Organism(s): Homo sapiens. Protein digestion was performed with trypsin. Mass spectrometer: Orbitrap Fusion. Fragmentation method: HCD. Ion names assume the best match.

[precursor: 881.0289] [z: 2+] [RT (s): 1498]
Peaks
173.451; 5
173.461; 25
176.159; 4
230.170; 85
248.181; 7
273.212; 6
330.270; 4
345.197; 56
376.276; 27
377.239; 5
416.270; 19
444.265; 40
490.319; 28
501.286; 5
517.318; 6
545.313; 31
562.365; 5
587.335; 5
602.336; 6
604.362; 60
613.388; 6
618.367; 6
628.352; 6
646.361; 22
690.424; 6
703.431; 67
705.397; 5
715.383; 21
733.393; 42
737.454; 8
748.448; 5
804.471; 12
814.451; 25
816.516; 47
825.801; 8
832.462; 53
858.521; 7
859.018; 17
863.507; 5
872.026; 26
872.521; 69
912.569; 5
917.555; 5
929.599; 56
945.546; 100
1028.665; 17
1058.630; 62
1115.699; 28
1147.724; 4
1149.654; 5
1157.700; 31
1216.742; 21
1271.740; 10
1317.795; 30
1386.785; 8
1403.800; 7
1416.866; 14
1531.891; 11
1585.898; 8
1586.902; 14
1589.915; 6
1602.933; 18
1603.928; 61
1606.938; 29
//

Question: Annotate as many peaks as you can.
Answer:
y1 +K(+229.16): 376.276
y2 +N: 490.319
y3 +N: 604.362
y4 +V: 703.431
y5 +I: 816.516
y6 +L: 929.599
y7 +V: 1028.665
y8 +S: 1115.699
y9 +T: 1216.742
y10 +T: 1317.795
y11 +V: 1416.866
b1 +(+229.16)-D: 345.197
b2 +V: 444.265
b3 +T: 545.313
b4 +T: 646.361
b5 +S: 733.393
b6 +V: 832.462
b7 +L: 945.546
b8 +I: 1058.630
b9 +V: 1157.700
b10 +N: 1271.740
y3-NH3: 587.335
y6-NH3: 912.569
b4-H2O: 628.352
b5-H2O: 715.383
b6-H2O: 814.451
a2: 416.270
a3: 517.318
a4: 618.367
a5: 705.397
a6: 804.471
a7: 917.555
precursor-H2O(2+): 872.026
precursor-NH3(2+): 872.521
intact tag: 230.170

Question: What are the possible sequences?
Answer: (+229.16)-DVTTSVLIVNNK(+229.16), near certain, 99%

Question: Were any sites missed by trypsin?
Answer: It has none.

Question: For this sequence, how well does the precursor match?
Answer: m/z calculated: 881.0297. Resulting error: -1.0 ppm.

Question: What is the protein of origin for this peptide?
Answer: Glycine N-methyltransferase (GNMT, Q14749), residues 204 to 215.